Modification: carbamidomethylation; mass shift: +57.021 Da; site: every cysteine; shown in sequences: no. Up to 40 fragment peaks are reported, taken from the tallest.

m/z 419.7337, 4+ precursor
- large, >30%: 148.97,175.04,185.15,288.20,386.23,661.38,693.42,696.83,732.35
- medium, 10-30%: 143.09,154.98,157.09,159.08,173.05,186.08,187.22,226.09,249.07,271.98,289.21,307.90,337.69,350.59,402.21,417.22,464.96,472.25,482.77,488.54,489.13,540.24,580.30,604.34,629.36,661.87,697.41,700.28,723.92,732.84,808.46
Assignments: {"175.04": "y1", "288.20": "y2", "417.22": "y3", "580.30": "y4", "693.42": "y5", "808.46": "y6", "482.77": "y7 2+", "604.34": "y9 2+", "661.38": "y10 2+", "696.83": "y11 2+", "732.35": "y12 2+", "157.09": "y1-H2O", "185.15": "a2"}
Peptide: VIAANKDRN[Deamidated]LYELR
Conf.: confident
Could also be: none
Monoisotopic mass: 1674.9053 Da | Precursor mass error: +0.2 ppm | Intensity explained: 48% | Backbone bonds with an ion: 11 of 13 | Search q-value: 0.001 | Observed mass: 1674.906 Da

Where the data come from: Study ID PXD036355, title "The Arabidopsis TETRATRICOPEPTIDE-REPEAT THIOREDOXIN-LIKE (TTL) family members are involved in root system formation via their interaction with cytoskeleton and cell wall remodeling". This sample is of Arabidopsis thaliana origin. Two-week-old seedlings expressing TTL3-GFP or free GFP; anti-GFP microbead immunoprecipitation, SDC elution, reduction/alkylation, SP3 digestion, C18 stage-tip desalting; 50 cm PepMap C18 nanoLC on Orbitrap Fusion with CID and HCD ion-trap MS/MS. Sample details: material: seedlings (2-week-old); extract: anti-GFP immunoprecipitate. Proteins were digested with trypsin. Acquisition was done on Orbitrap Fusion. Fragment masses are of low resolution, good to about 0.5 m/z.